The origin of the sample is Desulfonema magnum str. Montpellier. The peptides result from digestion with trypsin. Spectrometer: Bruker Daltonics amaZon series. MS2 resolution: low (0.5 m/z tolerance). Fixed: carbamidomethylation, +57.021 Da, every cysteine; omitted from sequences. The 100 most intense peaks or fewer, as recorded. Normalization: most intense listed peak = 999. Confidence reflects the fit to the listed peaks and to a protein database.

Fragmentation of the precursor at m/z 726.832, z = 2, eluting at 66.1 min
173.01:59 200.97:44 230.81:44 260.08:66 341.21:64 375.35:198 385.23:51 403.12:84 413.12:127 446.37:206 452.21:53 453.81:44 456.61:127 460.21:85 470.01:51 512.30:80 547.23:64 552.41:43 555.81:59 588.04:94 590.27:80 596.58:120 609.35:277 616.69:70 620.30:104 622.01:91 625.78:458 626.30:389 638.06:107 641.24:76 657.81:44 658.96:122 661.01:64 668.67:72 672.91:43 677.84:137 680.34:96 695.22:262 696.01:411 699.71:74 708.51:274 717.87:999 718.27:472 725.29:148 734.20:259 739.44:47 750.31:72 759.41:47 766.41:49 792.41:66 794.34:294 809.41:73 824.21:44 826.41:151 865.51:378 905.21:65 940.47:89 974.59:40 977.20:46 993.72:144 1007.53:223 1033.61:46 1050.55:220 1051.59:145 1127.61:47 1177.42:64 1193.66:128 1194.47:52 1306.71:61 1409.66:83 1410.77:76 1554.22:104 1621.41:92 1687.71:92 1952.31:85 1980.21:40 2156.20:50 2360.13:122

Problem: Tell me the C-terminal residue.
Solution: Residue: lysine (K).

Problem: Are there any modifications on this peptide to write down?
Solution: No, none.

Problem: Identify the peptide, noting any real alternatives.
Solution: TTAEGQANAYADLK, high, 99%

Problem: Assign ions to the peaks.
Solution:
y2 260.08
y3 375.35
b4-18 385.23
b4 403.12
y4 446.37
b5 460.21
b6 588.04
y11^2 590.27
y5 609.35
y12^2 625.78
b7-18 641.24
y6 680.34
p-18^2 717.87
y7 794.34
b9-18 826.41
y8 865.51
y9 993.72
b10 1007.53
y10-17 1033.61
y10 1050.55
y10 iso1 1051.59
b12 1193.66
b12 iso1 1194.47
b13 1306.71

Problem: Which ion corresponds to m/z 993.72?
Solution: At m/z 993.72: y9, corresponding to the last 9 residues (QANAYADLK), charge 1+.